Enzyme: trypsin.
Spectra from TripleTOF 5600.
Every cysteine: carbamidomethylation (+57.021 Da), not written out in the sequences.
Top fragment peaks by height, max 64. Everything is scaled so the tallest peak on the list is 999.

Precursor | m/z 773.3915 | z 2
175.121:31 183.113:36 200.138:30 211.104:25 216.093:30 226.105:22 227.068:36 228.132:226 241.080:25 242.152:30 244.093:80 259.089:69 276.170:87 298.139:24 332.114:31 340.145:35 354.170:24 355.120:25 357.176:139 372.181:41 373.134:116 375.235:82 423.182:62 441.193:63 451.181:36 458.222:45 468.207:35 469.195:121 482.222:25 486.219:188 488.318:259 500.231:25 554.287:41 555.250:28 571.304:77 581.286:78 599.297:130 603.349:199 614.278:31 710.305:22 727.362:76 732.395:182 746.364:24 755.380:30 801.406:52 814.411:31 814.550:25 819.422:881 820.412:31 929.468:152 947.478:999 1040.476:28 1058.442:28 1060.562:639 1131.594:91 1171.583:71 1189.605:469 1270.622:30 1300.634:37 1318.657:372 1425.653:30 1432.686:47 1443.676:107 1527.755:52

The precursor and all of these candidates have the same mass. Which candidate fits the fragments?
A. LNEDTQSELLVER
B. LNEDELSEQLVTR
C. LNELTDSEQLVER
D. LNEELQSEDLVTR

LNEELQSEDLVTR, listed as D.

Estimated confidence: very high, 99%
Explained peaks: 175.121 is y1 | 200.138 is a2 | 211.104 is b2-17 | 228.132 is b2 | 244.093 is internal-NE | 276.170 is y2 | 340.145 is b3-17 | 357.176 is b3 | 373.134 is internal-NEE | 375.235 is y3 | 458.222 is a4 | 468.207 is b4-18 | 469.195 is b4-17 | 486.219 is b4 | 488.318 is y4 | 571.304 is a5 | 581.286 is b5-18 | 599.297 is b5 | 603.349 is y5 | 727.362 is b6 | 732.395 is y6 | 801.406 is y7-18 | 819.422 is y7 | 929.468 is y8-18 | 947.478 is y8 | 1060.562 is y9 | 1171.583 is y10-18 | 1189.605 is y10 | 1270.622 is b11 | 1300.634 is y11-18 | 1318.657 is y11 | 1432.686 is y12